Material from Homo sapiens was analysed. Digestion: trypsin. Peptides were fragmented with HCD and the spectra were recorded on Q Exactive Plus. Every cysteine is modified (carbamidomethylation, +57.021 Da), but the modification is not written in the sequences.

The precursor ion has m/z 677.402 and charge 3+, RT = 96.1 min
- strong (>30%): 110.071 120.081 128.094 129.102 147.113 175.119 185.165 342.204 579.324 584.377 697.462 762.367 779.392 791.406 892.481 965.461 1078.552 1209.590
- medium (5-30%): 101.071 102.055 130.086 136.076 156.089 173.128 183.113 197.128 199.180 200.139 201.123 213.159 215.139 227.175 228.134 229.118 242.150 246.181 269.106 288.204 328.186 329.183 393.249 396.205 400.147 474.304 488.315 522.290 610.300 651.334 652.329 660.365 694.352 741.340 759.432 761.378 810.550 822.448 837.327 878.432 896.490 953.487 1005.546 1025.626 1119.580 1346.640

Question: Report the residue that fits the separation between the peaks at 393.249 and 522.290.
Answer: The distance between the peaks is 129.041, which fits the residue mass of glutamate (E), 129.043.

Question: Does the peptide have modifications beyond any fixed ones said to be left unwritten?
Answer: No, none.

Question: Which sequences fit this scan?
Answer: KQTLILLTNLLQEEFVK
Estimated probability: 99%

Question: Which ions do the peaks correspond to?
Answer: immonium Q at 101.071, immonium E at 102.055, b2-18^2+ at 120.081, y1-18 at 129.102, y1-17 at 130.086, y1 at 147.113, y3^2+ at 197.128, y2 at 246.181, internal LTN at 329.183, y3 at 393.249, y4 at 522.290, b5 at 584.377, y5 at 651.334, b6 at 697.462, y6-18 at 761.378, y6-17 at 762.367, y6 at 779.392, b7 at 810.550, y7 at 892.481, b9 at 1025.626
Apparently also in the isolation window: VLDLLMHMLSSPDYQIR/3 at m/z 677.69, with y1 at 175.119, b2 at 213.159, y2 at 288.204, b3 at 328.186, y4 at 579.324, y5 at 694.352, y6 at 791.406, b7 at 822.448, y7 at 878.432, y9 at 1078.552, y10 at 1209.590